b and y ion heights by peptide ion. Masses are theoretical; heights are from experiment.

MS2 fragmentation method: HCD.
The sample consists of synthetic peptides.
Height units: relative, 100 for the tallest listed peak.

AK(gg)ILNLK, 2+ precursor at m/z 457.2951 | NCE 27
-----
147.113 = 45 <y1>
260.197 = 23 <y2>
314.182 = 20 <b2>
374.240 = 24 <y3>
421.777 = 20 <y6++>
427.266 = 16 <b3>
487.324 = 34 <y4>
600.408 = 100 <y5>
654.393 = 9 <b5>
767.477 = 12 <b6>
-----

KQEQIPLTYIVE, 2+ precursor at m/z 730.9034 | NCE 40
-----
148.060 = 54 <y1>
247.129 = 73 <y2>
257.161 = 9 <b2>
362.703 = 14 <b6++>
386.203 = 4 <b3>
419.245 = 2 <b7++>
469.769 = 8 <b8++>
514.262 = 15 <b4>
551.301 = 3 <b9++>
627.346 = 100 <b5>
724.399 = 4 <b6>
837.483 = 15 <b7>
938.531 = 30 <b8>
1101.594 = 26 <b9>
1214.678 = 3 <b10>
-----

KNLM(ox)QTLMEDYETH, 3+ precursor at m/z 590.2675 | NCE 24
-----
156.077 = 100 <y1>
257.124 = 23 <y2>
366.689 = 62 <b6++>
386.167 = 15 <y3>
423.231 = 15 <b7++>
462.674 = 31 <y7++>
503.265 = 15 <b4>
549.230 = 31 <y4>
553.273 = 8 <b9++>
631.323 = 8 <b5>
664.257 = 62 <y5>
732.371 = 54 <b6>
793.300 = 77 <y6>
845.455 = 62 <b7>
924.340 = 92 <y7>
976.495 = 15 <b8>
1037.424 = 15 <y8>
-----

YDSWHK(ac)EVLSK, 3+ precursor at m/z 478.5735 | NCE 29
-----
147.113 = 19 <y1>
234.145 = 39 <y2>
279.098 = 18 <b2>
347.229 = 18 <y3>
373.226 = 2 <y6++>
441.756 = 50 <y7++>
446.297 = 10 <y4>
494.712 = 2 <b7++>
534.795 = 20 <y8++>
575.340 = 11 <y5>
578.311 = 60 <y9++>
635.825 = 100 <y10++>
689.268 = 2 <b5>
745.445 = 26 <y6>
882.504 = 23 <y7>
988.416 = 2 <b7>
1087.484 = 2 <b8>
-----

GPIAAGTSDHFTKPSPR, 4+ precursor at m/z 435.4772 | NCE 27
-----
155.081 = 56 <b2>
175.119 = 2 <y1>
228.632 = 11 <y4++>
229.138 = 2 <y6+++>
268.166 = 11 <b3>
272.172 = 4 <y2>
323.847 = 3 <y8+++>
339.203 = 5 <b4>
359.204 = 3 <y3>
391.200 = 2 <y10+++>
410.240 = 3 <b5>
416.737 = 5 <y7++>
424.883 = 7 <y11+++>
443.890 = 17 <y12+++>
456.257 = 34 <y4>
467.569 = 22 <y13+++>
485.267 = 20 <y8++>
491.248 = 16 <y14+++>
528.943 = 3 <y15+++>
542.780 = 7 <y9++>
584.352 = 4 <y5>
586.296 = 27 <y10++>
636.820 = 21 <y11++>
665.331 = 100 <y12++>
685.399 = 8 <y6>
700.849 = 65 <y13++>
736.368 = 33 <y14++>
832.468 = 6 <y7>
969.526 = 1 <y8>
-----

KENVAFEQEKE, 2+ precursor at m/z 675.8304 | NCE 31
-----
148.060 = 11 <y1>
258.145 = 39 <b2>
276.155 = 100 <y2>
372.188 = 19 <b3>
405.198 = 33 <y3>
471.256 = 50 <b4>
533.257 = 28 <y4>
542.293 = 53 <b5>
602.304 = 6 <b10++>
662.299 = 47 <y5>
689.362 = 47 <b6>
809.368 = 61 <y6>
818.404 = 47 <b7>
880.405 = 100 <y7>
946.463 = 39 <b8>
979.473 = 25 <y8>
1075.505 = 97 <b9>
1093.516 = 64 <y9>
1222.559 = 58 <y10>
-----

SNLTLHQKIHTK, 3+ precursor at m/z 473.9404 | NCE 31
-----
147.113 = 31 <y1>
202.082 = 95 <b2>
248.160 = 26 <y2>
315.166 = 7 <b3>
377.732 = 2 <y6++>
385.219 = 22 <y3>
416.214 = 3 <b4>
446.262 = 63 <y7++>
498.303 = 13 <y4>
502.804 = 57 <y8++>
553.327 = 95 <y9++>
586.830 = 2 <b10++>
609.870 = 100 <y10++>
626.398 = 15 <y5>
637.354 = 3 <b11++>
666.357 = 2 <b6>
666.891 = 24 <y11++>
754.457 = 27 <y6>
891.516 = 12 <y7>
1004.600 = 2 <y8>
-----

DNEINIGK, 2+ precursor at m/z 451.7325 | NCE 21
-----
147.113 = 8 <y1>
204.134 = 55 <y2>
230.077 = 58 <b2>
317.218 = 20 <y3>
337.198 = 2 <y6++>
359.120 = 37 <b3>
394.219 = 10 <y7++>
431.261 = 100 <y4>
472.204 = 8 <b4>
544.345 = 75 <y5>
586.247 = 4 <b5>
673.388 = 90 <y6>
699.331 = 8 <b6>
-----

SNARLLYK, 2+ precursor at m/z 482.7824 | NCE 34
-----
147.113 = 67 <y1>
202.082 = 11 <b2>
271.656 = 2 <b5++>
273.119 = 3 <b3>
310.176 = 38 <y2>
328.198 = 3 <b6++>
382.245 = 3 <y6++>
423.260 = 4 <y3>
429.220 = 24 <b4>
439.266 = 6 <y7++>
536.344 = 4 <y4>
542.305 = 35 <b5>
655.389 = 100 <b6>
692.445 = 5 <y5>
763.482 = 17 <y6>
818.452 = 53 <b7>
877.525 = 4 <y7>
-----